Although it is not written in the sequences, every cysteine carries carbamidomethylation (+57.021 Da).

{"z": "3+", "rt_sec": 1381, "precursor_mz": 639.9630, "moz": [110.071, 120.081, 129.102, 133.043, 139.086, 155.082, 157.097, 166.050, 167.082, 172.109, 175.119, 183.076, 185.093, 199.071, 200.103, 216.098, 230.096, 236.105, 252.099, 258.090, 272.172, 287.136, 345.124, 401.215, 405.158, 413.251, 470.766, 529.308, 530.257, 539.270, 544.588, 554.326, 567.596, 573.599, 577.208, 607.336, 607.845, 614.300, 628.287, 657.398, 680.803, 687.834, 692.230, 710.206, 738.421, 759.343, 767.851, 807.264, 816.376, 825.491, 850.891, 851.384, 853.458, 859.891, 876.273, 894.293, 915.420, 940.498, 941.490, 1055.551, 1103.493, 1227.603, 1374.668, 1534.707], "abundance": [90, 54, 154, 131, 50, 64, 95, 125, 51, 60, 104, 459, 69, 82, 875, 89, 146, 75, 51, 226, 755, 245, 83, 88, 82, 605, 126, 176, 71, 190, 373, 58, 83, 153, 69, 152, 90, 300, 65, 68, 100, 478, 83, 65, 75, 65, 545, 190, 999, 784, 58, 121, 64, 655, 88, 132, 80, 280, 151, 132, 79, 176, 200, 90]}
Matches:
1. AQSPCFGDDDPAKKEPR	99%
PTMs: only the fixed ones; Precursor mass error: -0.8 ppm; Explained intensity: 80%; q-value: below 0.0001; Source protein: Secernin-1 (Scrn1, Q9CZC8); Residues: 320-336; Species: Mus musculus; Order not fixed by the main ion series: A1-Q2, G7-D8, P11-A12
Marked peaks:
120.081: Imm-F
133.043: Imm-C(cam)
157.097: internal SP-28
167.082: internal SP-18
172.109: a2
175.119: y1
183.076: b2-17
185.093: internal SP
200.103: b2
216.098: internal QS
230.096: internal PC-28
258.090: internal PC
272.172: y2
287.136: b3
345.124: internal SPC
401.215: y3
405.158: internal PCF
413.251: y7^2
470.766: y8^2
529.308: y4
544.588: y14^3
554.326: internal PAKKE
573.599: y15^3
577.208: internal PCFGD
614.300: y11^2
657.398: y5
687.834: y12^2
692.230: internal PCFGDD
759.343: b14^2
767.851: y13^2
816.376: y14^2
825.491: y7
850.891: y15-18^2
851.384: y15-17^2
859.891: y15^2
915.420: y16-17^2
1055.551: y9
1227.603: y11
1374.668: y12
1534.707: y13

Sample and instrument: The study's record names Homo sapiens and Mus musculus. Experimental condition: strain: C57BL/6; material: cerebellum; genotype: Sacs knockout; extract: whole tissue lysate (8 M urea); method: Orbitrap Exploris 480. The protease here was trypsin. Fragmentation technique: HCD.